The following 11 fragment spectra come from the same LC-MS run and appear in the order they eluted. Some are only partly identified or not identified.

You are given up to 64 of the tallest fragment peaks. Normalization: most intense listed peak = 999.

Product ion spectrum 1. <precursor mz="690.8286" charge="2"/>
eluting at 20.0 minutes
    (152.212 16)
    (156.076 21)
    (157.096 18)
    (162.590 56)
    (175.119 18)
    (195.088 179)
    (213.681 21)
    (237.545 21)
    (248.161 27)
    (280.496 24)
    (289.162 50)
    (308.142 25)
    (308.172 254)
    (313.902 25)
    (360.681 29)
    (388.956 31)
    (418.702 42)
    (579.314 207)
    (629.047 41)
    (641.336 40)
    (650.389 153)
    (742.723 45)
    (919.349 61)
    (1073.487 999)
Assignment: HGIPITDENDNR (good, 90%)
Modified residues: none
Ion assignments: y1 (175.12) | y2 (289.16) | y9 (1073.49) | b2 (195.09) | b3 (308.17)

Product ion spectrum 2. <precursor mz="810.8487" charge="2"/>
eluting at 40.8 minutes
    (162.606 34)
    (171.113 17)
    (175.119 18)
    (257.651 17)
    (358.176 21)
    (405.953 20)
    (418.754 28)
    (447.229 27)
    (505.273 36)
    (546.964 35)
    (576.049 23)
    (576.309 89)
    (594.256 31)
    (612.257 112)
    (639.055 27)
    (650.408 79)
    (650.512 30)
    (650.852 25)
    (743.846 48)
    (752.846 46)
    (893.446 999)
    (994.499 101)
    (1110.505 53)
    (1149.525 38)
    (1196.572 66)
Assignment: LGSS(ph)SDTPGYATTQR (tentative, 50%); or LGS(ph)SSDTPGYATTQR (speculative, 35%); or LGSSS(ph)DTPGYATTQR (speculative, 10%)
The site of the modification is ambiguous.
Ion assignments, taking the likeliest candidate: y1 (175.12) | y4 (505.27) | y5 (576.31) | y8 (893.45) | y8^2 (447.23) | y9 (994.50) | b2 (171.11)

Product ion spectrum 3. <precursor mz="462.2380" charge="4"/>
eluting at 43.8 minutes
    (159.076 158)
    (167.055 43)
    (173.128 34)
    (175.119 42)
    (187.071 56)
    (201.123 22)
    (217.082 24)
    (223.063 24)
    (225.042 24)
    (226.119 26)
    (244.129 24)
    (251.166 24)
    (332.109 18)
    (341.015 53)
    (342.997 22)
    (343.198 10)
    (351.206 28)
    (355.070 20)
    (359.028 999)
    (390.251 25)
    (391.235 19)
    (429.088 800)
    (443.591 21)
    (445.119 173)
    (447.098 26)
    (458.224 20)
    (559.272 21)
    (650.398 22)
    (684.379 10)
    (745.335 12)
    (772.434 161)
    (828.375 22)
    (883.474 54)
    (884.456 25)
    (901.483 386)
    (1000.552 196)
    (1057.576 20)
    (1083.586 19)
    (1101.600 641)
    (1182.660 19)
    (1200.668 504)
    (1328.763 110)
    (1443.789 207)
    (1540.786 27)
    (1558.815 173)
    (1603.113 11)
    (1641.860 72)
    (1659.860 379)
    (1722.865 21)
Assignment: DATDDKVTVEAAEAVRR (firm, 99%)
Modified residues: none
Ion assignments: y1 (175.12) | y4^2 (251.17) | y6^2 (351.21) | y7 (772.43) | y8 (901.48) | y9 (1000.55) | y10 (1101.60) | y11 (1200.67) | y12 (1328.76) | y12^3 (443.59) | y13 (1443.79) | y14 (1558.82) | y15 (1659.86) | b2 (187.07) | b7 (745.34) | y6-NH3 (684.38) | y8-H2O (883.47) | y8-NH3 (884.46) | y10-H2O (1083.59) | y11-H2O (1182.66) | y15-H2O (1641.86) | b8-H2O (828.38) | a2 (159.08) | internal-VT-CO (173.13) | internal-VT (201.12) | internal-TD (217.08) | internal-DK (244.13) | internal-TDD (332.11) | internal-DKV (343.20) | internal-DDKV (458.22)

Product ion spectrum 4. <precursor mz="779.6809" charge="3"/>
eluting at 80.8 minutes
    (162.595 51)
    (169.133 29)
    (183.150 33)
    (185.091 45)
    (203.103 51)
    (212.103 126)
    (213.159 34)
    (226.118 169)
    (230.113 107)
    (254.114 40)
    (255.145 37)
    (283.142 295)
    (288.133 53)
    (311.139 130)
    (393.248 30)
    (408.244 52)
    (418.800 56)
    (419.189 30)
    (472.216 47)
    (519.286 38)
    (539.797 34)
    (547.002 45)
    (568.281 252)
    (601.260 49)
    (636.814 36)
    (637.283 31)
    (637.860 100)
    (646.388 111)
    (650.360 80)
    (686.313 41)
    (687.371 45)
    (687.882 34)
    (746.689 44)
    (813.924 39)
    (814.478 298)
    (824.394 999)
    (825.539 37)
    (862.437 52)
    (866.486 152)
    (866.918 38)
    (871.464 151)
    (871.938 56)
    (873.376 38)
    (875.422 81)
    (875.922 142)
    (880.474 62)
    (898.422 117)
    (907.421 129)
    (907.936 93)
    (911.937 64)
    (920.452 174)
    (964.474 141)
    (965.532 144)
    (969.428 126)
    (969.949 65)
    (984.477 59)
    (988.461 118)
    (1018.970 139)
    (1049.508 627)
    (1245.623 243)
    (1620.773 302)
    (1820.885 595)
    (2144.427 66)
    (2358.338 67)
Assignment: TTS(ph)FAESC(cam)KPVPQPSAFGSMK (good, 85%)
Modified residues: phosphorylation on S3 and carbamidomethylation on C8
Ion assignments: y8 (824.39) | y10 (1049.51) | y12 (1245.62) | y13^2 (687.37) | y15 (1620.77) | y16^2 (875.42) | y17 (1820.89) | y18^2 (984.48) | b2 (203.10) | y16-NH3^2 (866.92) | y19-H3PO4^2 (1018.97) | b2-H2O (185.09) | b4-H3PO4 (419.19) | internal-PQ (226.12) | y16^2 iso1 (875.92)

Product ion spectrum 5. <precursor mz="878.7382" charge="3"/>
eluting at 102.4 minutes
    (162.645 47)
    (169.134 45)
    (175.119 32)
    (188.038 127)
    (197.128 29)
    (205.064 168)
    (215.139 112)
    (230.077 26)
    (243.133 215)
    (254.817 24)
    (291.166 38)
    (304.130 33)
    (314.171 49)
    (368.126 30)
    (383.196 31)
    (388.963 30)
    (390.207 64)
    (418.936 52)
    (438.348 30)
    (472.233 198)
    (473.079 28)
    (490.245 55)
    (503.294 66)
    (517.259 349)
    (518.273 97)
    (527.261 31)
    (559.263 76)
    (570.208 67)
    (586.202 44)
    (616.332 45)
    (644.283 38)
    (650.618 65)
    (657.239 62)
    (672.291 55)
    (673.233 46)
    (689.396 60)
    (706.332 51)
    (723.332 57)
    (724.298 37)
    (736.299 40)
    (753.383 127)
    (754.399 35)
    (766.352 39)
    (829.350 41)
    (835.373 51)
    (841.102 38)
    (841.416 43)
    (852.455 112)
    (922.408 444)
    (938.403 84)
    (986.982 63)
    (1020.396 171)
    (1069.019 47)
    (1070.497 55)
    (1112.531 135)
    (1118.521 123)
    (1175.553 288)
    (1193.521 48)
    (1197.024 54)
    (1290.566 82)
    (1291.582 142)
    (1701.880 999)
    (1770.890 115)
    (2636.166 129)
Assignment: LEASYSDS(ph)PPGEENLLVHVPEGSK (fair, 65%); or LEASYS(ph)DSPPGEENLLVHVPEGSK (speculative, 20%)
The site of the modification is ambiguous.
Ion assignments, taking the likeliest candidate: y3 (291.17) | y5 (517.26) | y6 (616.33) | y7 (753.38) | y8 (852.46) | y14^2 (754.40) | y16 (1701.88) | b2 (243.13) | b3 (314.17) | y17-H3PO4 (1770.89) | y19-H3PO4^2 (986.98) | b4-H2O (383.20) | a2 (215.14)

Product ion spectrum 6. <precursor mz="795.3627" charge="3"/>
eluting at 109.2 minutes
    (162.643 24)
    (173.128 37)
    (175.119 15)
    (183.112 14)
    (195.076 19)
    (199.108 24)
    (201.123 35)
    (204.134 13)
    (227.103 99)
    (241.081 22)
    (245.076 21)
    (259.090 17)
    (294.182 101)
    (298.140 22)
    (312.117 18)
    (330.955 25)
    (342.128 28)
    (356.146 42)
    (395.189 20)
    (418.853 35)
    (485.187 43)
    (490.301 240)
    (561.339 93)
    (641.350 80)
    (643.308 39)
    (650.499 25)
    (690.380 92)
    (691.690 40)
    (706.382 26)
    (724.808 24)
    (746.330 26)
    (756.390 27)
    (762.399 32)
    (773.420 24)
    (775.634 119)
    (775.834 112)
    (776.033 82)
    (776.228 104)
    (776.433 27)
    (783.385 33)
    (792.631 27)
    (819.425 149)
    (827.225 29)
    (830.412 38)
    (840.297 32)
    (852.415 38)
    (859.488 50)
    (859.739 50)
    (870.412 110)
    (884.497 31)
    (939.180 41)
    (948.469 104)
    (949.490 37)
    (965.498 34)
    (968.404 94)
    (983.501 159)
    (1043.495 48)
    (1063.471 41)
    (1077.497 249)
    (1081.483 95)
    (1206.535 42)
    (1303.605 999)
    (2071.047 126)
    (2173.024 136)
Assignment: ISDES(ph)LDKIPEEEEEAPVFK (good, 95%)
Modified residues: phosphorylation on S5
Ion assignments: y2 (294.18) | y4 (490.30) | y5 (561.34) | y6 (690.38) | y7 (819.43) | y8 (948.47) | y9 (1077.50) | y11 (1303.61) | y14^2 (830.41) | b2 (201.12) | b7 (840.30) | b8 (968.40) | b9 (1081.48) | y11-H2O^2 (643.31) | y18-H3PO4^2 (1043.50) | y19-H3PO4 (2173.02) | b2-H2O (183.11) | b3-H2O (298.14) | b8-H3PO4 (870.41) | b9-H3PO4 (983.50) | b9-H2O (1063.47) | a2 (173.13) | internal-PE-CO (199.11) | internal-PE (227.10) | internal-EE-H2O (241.08) | internal-DE (245.08) | internal-EE (259.09) | internal-PEE (356.15) | internal-PEEE (485.19)

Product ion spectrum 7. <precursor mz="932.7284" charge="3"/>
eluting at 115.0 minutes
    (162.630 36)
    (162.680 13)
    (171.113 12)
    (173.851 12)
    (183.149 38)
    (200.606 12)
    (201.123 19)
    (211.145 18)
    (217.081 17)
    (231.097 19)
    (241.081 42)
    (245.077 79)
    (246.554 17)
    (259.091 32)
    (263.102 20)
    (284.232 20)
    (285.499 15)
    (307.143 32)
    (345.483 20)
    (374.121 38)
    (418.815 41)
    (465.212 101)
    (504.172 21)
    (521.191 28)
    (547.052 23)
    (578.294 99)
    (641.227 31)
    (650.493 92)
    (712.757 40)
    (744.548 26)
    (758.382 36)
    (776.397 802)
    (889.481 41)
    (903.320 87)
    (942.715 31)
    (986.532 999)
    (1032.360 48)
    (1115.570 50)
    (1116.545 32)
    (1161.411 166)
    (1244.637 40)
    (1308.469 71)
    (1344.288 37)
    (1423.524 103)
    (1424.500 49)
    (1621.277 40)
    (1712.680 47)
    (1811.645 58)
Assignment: SRS(ph)TEFDEEFDEEEPLPTIGTC(cam)K (tentative, 50%); or S(ph)RSTEFDEEFDEEEPLPTIGTC(cam)K (speculative, 30%); or SRST(ph)EFDEEFDEEEPLPTIGTC(cam)K (speculative, 20%)
The site of the modification is ambiguous.
Ion assignments, taking the likeliest candidate: y2 (307.14) | y4 (465.21) | y5 (578.29) | y7 (776.40) | y8 (889.48) | y9 (986.53) | y10 (1115.57) | y11 (1244.64) | b5 (641.23) | b7 (903.32) | b8 (1032.36) | b9 (1161.41) | b10 (1308.47) | b11 (1423.52) | y7-H2O (758.38) | b14-H3PO4 (1712.68) | internal-IG (171.11) | internal-PL-CO (183.15) | internal-PL (211.15) | internal-DE-CO (217.08) | internal-TE (231.10) | internal-EE-H2O (241.08) | internal-DE (245.08) | internal-EE (259.09) | internal-FD (263.10) | internal-DEE (374.12) | internal-EFDE (521.19)

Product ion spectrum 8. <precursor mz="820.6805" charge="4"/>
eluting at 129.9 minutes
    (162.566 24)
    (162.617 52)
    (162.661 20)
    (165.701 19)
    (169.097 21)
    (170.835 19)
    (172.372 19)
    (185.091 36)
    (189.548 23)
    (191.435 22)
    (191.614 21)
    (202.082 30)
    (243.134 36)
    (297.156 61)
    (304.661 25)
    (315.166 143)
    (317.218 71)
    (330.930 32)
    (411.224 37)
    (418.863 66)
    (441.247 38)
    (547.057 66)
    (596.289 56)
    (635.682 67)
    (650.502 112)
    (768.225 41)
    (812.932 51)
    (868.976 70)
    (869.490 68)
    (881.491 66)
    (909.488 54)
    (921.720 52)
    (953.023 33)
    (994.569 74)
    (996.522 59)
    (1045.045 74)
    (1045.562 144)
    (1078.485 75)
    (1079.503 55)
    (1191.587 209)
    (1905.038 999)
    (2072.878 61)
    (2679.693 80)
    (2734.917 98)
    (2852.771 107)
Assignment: NSIVTS(ph)PKGNLPSPALEAQTTVIHNVVDGIK (fair, 80%); or NSIVT(ph)SPKGNLPSPALEAQTTVIHNVVDGIK (speculative, 10%)
The site of the modification is ambiguous.
Ion assignments, taking the likeliest candidate: y3 (317.22) | y8 (881.49) | y8^2 (441.25) | y9 (994.57) | y16^2 (868.98) | y18 (1905.04) | y18^2 (953.02) | y18^3 (635.68) | y19^2 (996.52) | b2 (202.08) | b3 (315.17) | b10 (1078.49) | b11 (1191.59) | b11^2 (596.29) | b3-H2O (297.16) | b21-H3PO4^2 (1045.05) | internal-PA (169.10) | internal-PS (185.09) | internal-LE (243.13) | internal-PALE (411.22)

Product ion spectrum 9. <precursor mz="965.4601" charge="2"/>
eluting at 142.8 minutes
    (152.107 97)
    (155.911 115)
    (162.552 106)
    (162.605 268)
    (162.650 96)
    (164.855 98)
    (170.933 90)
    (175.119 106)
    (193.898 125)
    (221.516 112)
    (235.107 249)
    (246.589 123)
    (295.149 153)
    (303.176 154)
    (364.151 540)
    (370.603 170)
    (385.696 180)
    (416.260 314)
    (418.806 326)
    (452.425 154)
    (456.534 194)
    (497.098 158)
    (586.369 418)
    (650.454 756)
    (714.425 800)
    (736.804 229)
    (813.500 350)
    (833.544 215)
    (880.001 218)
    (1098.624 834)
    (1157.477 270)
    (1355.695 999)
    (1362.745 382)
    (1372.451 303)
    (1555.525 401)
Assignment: YAELGMS(ph)PTSVQGLLQR (firm, 99%)
Modified residues: phosphorylation on S7
Ion assignments: y1 (175.12) | y2 (303.18) | y3 (416.26) | y5 (586.37) | y6 (714.43) | y7 (813.50) | y10 (1098.62) | b2 (235.11) | b3 (364.15) | y13-H3PO4 (1355.70)

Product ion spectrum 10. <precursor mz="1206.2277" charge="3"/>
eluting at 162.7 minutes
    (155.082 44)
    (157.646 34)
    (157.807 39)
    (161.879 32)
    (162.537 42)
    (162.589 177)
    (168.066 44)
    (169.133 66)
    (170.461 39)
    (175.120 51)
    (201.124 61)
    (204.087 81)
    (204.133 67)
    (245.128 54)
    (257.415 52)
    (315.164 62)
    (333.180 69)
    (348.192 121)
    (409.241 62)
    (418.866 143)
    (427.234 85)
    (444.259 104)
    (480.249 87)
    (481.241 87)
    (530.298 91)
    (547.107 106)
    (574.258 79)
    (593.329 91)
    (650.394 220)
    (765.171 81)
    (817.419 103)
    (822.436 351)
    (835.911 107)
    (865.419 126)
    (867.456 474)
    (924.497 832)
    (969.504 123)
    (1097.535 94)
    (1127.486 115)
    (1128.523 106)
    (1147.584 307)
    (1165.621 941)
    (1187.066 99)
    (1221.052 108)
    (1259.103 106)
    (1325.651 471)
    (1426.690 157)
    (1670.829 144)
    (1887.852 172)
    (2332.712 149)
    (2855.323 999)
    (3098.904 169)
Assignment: KAPFPGPTGAPGS(ph)PGTTQC(cam)GPFTC(cam)PVFTQLFEGK (good, 90%)
Modified residues: phosphorylation on S13, carbamidomethylation on C19 and carbamidomethylation on C24
Ion assignments: y2 (204.13) | y3 (333.18) | y4 (480.25) | y5 (593.33) | y7 (822.44) | y8 (969.50) | y10 (1165.62) | y11 (1325.65) | y12 (1426.69) | y14 (1670.83) | y14^2 (835.91) | y16 (1887.85) | b4 (444.26) | b7^2 (348.19) | b9^2 (427.23) | b10 (924.50) | y3-H2O (315.16) | y22-H3PO4^2 (1221.05) | b13-H3PO4 (1147.58) | b23-H3PO4^2 (1097.54) | internal-PG (155.08) | internal-PF (245.13) | internal-PGPTGA (481.24)

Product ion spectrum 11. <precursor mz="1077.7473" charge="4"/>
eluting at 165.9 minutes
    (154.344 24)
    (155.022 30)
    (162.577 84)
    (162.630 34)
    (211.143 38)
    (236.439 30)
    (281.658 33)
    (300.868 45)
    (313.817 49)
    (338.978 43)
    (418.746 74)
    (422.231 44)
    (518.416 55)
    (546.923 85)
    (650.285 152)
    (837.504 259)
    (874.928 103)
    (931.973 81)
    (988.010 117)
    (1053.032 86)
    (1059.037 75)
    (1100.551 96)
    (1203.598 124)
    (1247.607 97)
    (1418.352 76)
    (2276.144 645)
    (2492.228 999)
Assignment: LPPINQFS(ph)IESDS(ph)DLSETAELIEEYEVFDPSRPRPK (speculative, 10%); or LPPINQFS(ph)IES(ph)DSDLSETAELIEEYEVFDPSRPRPK (speculative, 10%); or LPPINQFSIES(ph)DS(ph)DLSETAELIEEYEVFDPSRPRPK (speculative, 5%); or LPPINQFS(ph)IESDSDLS(ph)ETAELIEEYEVFDPSRPRPK (speculative, 5%)
The site of the modification is ambiguous.
Ion assignments, taking the likeliest candidate: y7 (837.50) | y14^2 (874.93) | y16^2 (988.01) | y19 (2276.14) | y21 (2492.23) | b2 (211.14)

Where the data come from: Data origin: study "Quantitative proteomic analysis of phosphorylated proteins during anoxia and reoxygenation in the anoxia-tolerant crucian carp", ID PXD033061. Origin (species): Carassius carassius. Peptides were generated by digestion with trypsin. Note that the instrument was Q Exactive.